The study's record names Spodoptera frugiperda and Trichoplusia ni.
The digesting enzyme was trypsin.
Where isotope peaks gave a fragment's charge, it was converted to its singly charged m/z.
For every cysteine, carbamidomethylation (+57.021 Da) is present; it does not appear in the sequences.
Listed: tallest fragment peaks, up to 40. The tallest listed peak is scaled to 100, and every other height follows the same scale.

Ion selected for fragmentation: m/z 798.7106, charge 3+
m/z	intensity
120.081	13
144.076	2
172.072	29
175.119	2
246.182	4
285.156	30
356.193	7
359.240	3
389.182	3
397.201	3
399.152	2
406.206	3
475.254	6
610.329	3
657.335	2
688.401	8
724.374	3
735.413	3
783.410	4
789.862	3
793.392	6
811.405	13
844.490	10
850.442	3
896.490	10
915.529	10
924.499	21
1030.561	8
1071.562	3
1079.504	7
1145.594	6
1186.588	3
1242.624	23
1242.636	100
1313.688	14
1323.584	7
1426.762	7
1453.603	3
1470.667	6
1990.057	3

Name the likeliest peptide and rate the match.
- LREPNNSLFDENDDLFNDVK	99%

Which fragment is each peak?
924.499 b8, 811.405 b7, 120.081 imm(F), 1323.584 y11, 1079.504 y9, 793.392 b7-H2O, 475.254 y4, 1470.667 y12, 246.182 y2, 783.410 a7, 724.374 b6, 1186.588 b10, 850.442 y7, 1071.562 b9, 406.206 b7(2+), 735.413 y6, 610.329 b5, 397.201 b7-H2O(2+), 1453.603 y12-NH3

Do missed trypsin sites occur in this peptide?
1 left uncut: after R2.

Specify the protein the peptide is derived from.
WASH complex subunit 2 isoform X1 (LOC113502322, A0A7E5WHK9, Trichoplusia ni), residues 579 to 598.